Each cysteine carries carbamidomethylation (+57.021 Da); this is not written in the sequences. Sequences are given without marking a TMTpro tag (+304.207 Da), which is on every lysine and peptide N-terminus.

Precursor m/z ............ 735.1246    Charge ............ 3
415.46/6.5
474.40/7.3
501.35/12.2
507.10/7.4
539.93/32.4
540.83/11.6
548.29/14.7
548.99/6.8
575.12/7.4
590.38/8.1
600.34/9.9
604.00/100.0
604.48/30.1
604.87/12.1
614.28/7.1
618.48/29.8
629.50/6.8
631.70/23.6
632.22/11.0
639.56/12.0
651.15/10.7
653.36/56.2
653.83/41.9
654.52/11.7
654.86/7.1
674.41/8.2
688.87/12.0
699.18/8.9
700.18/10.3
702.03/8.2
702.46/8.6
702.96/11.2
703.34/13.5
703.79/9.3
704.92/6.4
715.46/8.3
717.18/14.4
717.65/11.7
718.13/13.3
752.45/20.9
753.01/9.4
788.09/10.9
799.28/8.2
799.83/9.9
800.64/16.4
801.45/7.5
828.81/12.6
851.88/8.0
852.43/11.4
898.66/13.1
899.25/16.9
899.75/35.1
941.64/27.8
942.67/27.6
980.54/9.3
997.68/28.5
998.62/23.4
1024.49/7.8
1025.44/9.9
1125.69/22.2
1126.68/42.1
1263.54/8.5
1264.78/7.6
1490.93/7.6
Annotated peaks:
ion	m/z
y5	501.35
y6 +Q	629.50
y9 +VVA	898.66
y10 +V	997.68
y11 +Q	1125.69
y12++ +H	632.22
y13++ +L	688.87
b3 +ISI	618.48
b4 +P	715.46
b6 +LL	941.64
b7++ +H	539.93
b8++ +Q	604.00
b9++ +V	653.36
b10++ +V	703.34
b11++ +V	752.45
b12++ +A	788.09
b13++ +Q	852.43
b14-H2O++	899.75
a5	800.64
Candidate peptides:
1. ISIPLLHQVVVAQLAAAR (99%)
Modified residues: only the fixed ones | Monoisotopic mass: 2202.3537 Da | Precursor error: -0.8 ppm | Intensity explained: 45% | Backbone bonds with an ion: 11 of 17 | Measured neutral mass: 2202.352 Da | Stretches of unproven order: I1-I3, L14-R18

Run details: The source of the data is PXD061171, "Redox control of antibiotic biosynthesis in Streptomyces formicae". The biological source of the sample is Streptomyces formicae. Sample details: material: whole-cell biomass; medium: SFM agar; time: 5 days growth. For digestion, trypsin was used. Mass spectrometer: Orbitrap Eclipse. Fragmentation method: CID. Fragment masses are of low resolution, good to about 0.5 m/z.